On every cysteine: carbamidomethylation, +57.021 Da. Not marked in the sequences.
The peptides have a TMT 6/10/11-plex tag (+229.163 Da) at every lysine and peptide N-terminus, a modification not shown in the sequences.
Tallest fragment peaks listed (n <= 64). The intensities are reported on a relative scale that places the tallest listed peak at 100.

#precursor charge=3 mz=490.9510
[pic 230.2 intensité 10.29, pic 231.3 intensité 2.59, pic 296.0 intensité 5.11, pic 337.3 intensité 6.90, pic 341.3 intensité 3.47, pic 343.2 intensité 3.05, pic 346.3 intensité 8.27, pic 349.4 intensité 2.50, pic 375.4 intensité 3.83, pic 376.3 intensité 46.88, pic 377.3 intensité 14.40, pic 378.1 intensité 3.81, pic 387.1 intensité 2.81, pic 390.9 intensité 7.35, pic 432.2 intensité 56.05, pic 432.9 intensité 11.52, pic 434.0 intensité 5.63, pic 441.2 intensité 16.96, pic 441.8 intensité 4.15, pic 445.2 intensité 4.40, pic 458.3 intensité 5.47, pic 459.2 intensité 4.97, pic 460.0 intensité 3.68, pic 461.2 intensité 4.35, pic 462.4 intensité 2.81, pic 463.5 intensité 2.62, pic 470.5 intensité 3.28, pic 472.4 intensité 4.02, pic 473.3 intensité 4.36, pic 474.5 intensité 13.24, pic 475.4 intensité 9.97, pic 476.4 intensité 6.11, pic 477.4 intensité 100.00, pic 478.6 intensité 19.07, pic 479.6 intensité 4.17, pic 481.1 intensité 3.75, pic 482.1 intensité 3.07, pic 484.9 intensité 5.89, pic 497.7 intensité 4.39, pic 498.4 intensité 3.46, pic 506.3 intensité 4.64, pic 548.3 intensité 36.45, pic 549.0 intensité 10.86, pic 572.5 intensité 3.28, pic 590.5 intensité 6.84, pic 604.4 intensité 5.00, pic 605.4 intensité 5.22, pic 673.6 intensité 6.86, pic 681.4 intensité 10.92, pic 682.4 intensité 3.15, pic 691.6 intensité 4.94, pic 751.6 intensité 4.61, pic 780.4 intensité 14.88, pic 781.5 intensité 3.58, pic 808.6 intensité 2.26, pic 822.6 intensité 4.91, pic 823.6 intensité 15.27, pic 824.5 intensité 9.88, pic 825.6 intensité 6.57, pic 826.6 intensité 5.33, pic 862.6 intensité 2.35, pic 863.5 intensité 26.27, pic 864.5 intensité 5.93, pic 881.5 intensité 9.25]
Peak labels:
- 477.4: y2
- 432.2: b6-H2O^2
- 376.3: y1
- 548.3: b8^2
- 863.5: b6-H2O
- 441.2: b6^2
- 780.4: b5
- 377.3: y1 isotope
- 681.4: b4
- 881.5: b6
- 346.3: y4^2
- 590.5: y3
- 864.5: b6-H2O isotope
- 691.6: y4
- 461.2: b2
- 781.5: b5 isotope
- 341.3: b4^2
- 572.5: y3-H2O
- 682.4: b4 isotope
Sequences that fit:
- ACGYVTITK [99%]
Mods: only the fixed ones; Formula: C60[13C]8H113N13[15N]2O18S; Matched intensity: 59%; Backbone bonds with an ion: 6 of 8; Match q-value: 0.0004; Protein match: SpoVT-AbrB domain-containing protein (Synpcc7942_2255, Q31KY4); Taxon: Synechococcus elongatus; Precursor neutral mass: 1469.831 Da; Residues the ladder does not order: A1-C2, G3-Y4

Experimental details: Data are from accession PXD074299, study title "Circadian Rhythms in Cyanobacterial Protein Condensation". The material is from Synechococcus elongatus PCC 7942 = FACHB-805. Sample details: strain: PCC 7942; time: dusk; extract: soluble supernatant fraction. The proteins had been digested by trypsin. Acquired on Orbitrap Fusion Lumos with CID. Expect fragment mass errors of up to 0.5 m/z.